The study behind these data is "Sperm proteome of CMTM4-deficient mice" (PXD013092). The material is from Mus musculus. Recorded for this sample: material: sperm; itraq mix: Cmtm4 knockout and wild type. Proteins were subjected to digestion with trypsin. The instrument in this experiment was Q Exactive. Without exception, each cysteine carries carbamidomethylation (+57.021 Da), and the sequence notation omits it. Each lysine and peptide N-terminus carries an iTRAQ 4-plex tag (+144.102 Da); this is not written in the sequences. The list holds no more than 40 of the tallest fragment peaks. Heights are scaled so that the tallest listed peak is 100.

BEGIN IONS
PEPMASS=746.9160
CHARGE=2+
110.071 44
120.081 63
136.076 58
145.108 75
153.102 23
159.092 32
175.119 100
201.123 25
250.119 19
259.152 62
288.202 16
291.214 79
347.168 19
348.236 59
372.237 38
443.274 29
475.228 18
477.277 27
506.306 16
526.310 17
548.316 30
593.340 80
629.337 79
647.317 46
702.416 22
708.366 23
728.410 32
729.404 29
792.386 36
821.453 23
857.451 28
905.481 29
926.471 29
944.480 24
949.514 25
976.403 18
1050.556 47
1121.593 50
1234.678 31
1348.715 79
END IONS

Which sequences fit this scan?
{"NLATQLDSAFIR": "secure, 99%"}

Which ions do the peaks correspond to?
* 175.119 = y1 +R
* 288.202 = y2 +I
* 506.306 = y4 +AF
* 593.340 = y5 +S
* 708.366 = y6 +D
* 821.453 = y7 +L
* 949.514 = y8 +Q
* 1050.556 = y9 +T
* 1121.593 = y10 +A
* 1234.678 = y11 +L
* 259.152 = b1 +N
* 372.237 = b2 +L
* 443.274 = b3 +A
* 526.310 = b4-18
* 120.081 = imm(F)
* 145.108 = cleaved tag

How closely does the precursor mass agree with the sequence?
Calculated m/z: 746.9156; error: +0.5 ppm.

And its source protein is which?
Aldehyde dehydrogenase family 3 member B1 (Aldh3b1, Q80VQ0), residues 90 to 101.